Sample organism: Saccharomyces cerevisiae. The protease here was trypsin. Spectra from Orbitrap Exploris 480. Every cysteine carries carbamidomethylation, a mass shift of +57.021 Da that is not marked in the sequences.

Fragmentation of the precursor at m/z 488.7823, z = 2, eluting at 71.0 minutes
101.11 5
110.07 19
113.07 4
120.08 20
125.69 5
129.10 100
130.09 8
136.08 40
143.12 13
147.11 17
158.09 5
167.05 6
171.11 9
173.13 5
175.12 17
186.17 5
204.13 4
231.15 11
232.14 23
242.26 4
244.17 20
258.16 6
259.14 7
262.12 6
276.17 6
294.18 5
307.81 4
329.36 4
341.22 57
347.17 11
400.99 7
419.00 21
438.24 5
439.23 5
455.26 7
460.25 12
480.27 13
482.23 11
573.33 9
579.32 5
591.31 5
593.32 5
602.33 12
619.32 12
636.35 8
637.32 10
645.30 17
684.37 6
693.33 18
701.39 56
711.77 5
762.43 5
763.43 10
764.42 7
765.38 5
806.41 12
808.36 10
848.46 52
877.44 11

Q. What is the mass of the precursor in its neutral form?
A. Taking the proton mass 1.00728 off the m/z and then multiplying by 2 gives 975.550 Da.

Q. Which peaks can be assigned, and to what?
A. 175.12 y1 +R, 232.14 y2 +G, 347.17 y3 +N(+0.98), 460.25 y4 +L, 573.33 y5 +I, 701.39 y6 +Q, 848.46 y7 +F, 276.17 b2 +KF, 158.09 y1-NH3, 684.37 y6-NH3, 258.16 b2-H2O, 259.14 b2-NH3, 101.11 a1, 480.27 precursor-NH3²⁺, 120.08 imm. F

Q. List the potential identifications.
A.
- KFQILN(+0.98)GR: near certain
Probably co-isolated: KFVFNPPK, charge 2, m/z 488.78; its peaks: 147.11 y1, 244.17 y2, 341.22 y3, 455.26 y4, 602.33 y5, 636.35 b5